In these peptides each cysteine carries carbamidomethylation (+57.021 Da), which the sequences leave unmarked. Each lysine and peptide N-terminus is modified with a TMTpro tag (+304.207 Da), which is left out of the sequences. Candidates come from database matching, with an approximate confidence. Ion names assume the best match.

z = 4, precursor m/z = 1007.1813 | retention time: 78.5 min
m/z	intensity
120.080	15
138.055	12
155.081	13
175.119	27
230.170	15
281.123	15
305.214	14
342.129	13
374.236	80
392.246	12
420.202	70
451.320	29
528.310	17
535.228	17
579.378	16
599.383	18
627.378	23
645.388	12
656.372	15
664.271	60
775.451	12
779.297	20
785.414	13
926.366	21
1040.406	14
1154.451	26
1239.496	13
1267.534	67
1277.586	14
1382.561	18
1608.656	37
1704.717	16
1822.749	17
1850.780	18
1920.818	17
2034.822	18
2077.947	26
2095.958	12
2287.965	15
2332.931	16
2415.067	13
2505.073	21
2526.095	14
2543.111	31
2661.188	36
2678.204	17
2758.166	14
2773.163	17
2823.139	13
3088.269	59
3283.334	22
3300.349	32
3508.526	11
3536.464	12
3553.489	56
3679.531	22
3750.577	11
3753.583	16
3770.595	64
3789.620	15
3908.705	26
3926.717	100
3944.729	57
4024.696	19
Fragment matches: 175.119 (y1) | 420.202 (y3) | 535.228 (y4) | 664.271 (y5) | 779.297 (y6) | 926.366 (y7) | 1040.406 (y8) | 1154.451 (y9) | 1267.534 (y10) | 1382.561 (y11) | 1608.656 (y13) | 1850.780 (y15) | 2415.067 (y19) | 1704.717 (y14-17) | 2526.095 (y20-18) | 3283.334 (y27-18) | 3536.464 (y30-18) | 528.310 (b3-98) | 627.378 (b4-98) | 2077.947 (b16-98) | 2661.188 (b21-98) | 3508.526 (b28-98) | 3753.583 (b30-98) | 342.129 (PED internal) | 120.080 (imm. F) | 305.214 (cleaved tag)
Leading candidate: S(ph)PGVPDAEDDDERRHDELPEDINNFDEDMNR - 99%
Modified residues: phosphorylation on S1
Formula: C155[13C]7H247N46[15N]2O68PS
Precursor error: -0.5 ppm
Bond coverage: 13 of 30
Protein: Retrotransposon-derived protein PEG10 (Peg10, Q7TN75)
Protein positions: 30-60
Neutral mass: 4024.696 Da
Residues whose order the peaks leave open: S1-E12, R13-D16, E17-L18, P19-E20, M29-N30

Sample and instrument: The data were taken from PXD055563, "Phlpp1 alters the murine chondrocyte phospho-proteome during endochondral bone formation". Origin (species): Mus musculus. The sample: material: chondrocytes; extract: phosphopeptide enriched (Fe-NTA); fraction: 07. Protein digestion was performed with trypsin. Instrument used: Orbitrap Fusion Lumos.